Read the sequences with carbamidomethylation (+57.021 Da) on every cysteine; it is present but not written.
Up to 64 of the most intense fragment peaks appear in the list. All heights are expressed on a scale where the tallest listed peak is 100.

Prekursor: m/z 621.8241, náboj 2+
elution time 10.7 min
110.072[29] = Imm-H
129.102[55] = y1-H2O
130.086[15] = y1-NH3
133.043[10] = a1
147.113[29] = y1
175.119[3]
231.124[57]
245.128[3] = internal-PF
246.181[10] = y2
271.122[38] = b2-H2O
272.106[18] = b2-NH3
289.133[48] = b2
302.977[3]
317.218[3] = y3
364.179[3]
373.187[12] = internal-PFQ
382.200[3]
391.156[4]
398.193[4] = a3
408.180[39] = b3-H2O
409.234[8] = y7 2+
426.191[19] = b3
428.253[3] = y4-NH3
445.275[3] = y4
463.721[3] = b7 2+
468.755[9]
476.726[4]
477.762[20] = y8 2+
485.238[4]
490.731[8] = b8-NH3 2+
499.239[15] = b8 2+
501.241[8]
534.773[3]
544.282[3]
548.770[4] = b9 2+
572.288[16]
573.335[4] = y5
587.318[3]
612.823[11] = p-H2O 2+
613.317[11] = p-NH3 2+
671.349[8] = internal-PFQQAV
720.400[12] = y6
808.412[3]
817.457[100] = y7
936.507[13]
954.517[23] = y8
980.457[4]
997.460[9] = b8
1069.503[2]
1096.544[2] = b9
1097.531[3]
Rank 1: CKHPFQQAVK [very strong]
Elemental formula: C55H87N17O14S
Calculated monoisotopic mass: 1241.6339 Da
Share of listed intensity explained: 80%
Cleavages seen: 8 of 9
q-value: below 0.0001
Source protein: Chaperone protein DnaK (dnaK, Q0RBC4)
Taxon: Frankia alni
Order taken from the database: C1-K2

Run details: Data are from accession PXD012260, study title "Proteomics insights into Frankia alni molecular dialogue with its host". Sample: Frankia alni ACN14a. Sample conditions: strain: ACN14a. Digested with trypsin. The mass spectrometer was Q Exactive.